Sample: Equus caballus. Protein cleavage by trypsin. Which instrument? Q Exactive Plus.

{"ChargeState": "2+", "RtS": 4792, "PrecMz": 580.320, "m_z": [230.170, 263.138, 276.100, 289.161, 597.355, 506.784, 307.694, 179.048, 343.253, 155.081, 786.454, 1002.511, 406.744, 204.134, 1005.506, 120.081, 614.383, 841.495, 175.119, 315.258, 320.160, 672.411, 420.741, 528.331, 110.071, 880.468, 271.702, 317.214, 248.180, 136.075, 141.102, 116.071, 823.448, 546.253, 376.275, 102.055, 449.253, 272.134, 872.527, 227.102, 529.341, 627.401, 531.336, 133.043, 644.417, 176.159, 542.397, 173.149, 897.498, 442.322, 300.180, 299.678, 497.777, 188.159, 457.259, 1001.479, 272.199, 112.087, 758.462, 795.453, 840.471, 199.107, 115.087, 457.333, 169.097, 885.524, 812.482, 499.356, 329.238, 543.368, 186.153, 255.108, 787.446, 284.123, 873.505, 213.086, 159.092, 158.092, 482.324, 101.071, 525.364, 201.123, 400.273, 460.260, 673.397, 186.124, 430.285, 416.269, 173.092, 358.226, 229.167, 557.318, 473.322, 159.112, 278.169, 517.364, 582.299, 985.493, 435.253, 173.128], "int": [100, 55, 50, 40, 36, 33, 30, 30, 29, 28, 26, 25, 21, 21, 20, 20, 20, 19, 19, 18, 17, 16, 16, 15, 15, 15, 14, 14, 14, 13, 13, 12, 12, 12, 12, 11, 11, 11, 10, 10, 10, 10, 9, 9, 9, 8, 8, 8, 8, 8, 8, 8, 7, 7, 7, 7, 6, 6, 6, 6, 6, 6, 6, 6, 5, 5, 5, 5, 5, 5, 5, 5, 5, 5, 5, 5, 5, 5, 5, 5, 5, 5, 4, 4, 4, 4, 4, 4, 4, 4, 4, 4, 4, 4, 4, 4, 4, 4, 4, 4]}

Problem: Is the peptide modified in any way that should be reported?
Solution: Yes. Modification(s): a TMT 6/10/11-plex tag on the N-terminus.

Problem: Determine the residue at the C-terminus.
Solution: Phenylalanine (F)

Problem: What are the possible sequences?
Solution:
* [TMT6plex]-LRDPEGPF (confidence 0.98)

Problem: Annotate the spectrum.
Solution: {"102.055": "immonium E", "112.087": "immonium R-NH3", "120.081": "immonium F", "230.170": "tag ion", "263.138": "y2", "284.123": "internal PEG", "315.258": "a1", "320.160": "y3", "343.253": "b1", "420.741": "b5++", "449.253": "b6++", "482.324": "b2-NH3", "497.777": "b7++", "499.356": "b2", "546.253": "y5", "597.355": "b3-NH3", "614.383": "b3", "812.482": "a5", "823.448": "b5-NH3", "840.471": "b5", "880.468": "b6-NH3", "897.498": "b6"}

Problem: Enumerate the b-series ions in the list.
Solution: b1, b2, b3, b5, b6 and b7.